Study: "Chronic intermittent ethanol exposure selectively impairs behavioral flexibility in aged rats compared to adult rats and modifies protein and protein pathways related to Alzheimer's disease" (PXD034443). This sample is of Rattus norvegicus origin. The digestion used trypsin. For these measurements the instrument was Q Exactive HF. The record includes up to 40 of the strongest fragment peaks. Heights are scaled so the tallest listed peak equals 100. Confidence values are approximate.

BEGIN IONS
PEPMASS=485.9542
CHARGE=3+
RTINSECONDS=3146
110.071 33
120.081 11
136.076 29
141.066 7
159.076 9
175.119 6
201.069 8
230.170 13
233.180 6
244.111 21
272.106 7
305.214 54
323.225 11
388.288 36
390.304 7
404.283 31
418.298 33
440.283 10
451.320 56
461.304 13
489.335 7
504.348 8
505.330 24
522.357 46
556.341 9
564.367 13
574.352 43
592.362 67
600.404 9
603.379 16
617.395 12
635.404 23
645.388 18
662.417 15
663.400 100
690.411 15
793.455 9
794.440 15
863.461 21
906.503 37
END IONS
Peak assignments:
451.320	y1
522.357	y2
662.417	y4
793.455	y5
418.298	b1
505.330	b2
592.362	b3
663.400	b4
794.440	b5
863.461	b6
504.348	y2-H2O
574.352	b3-H2O
645.388	b4-H2O
390.304	a1
564.367	a3
635.404	a4
141.066	S[Dehydrated]A internal
159.076	SA internal
201.069	MS[Dehydrated] internal
272.106	AMS[Dehydrated] internal
305.214	cleaved tag
Shortlist:
#1 [TMTpro]-LSSAMS[Dehydrated]AAK[TMTpro], probability 90%
Modified residues: a TMTpro tag on the N-terminus, dehydration on S6 and a TMTpro tag on K9
Precursor mass error: -0.3 ppm
Backbone bonds with an ion: 8 of 8
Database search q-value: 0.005
Protein: Malate dehydrogenase, cytoplasmic (Mdh1, O88989)
Order not fixed by the main ion series: none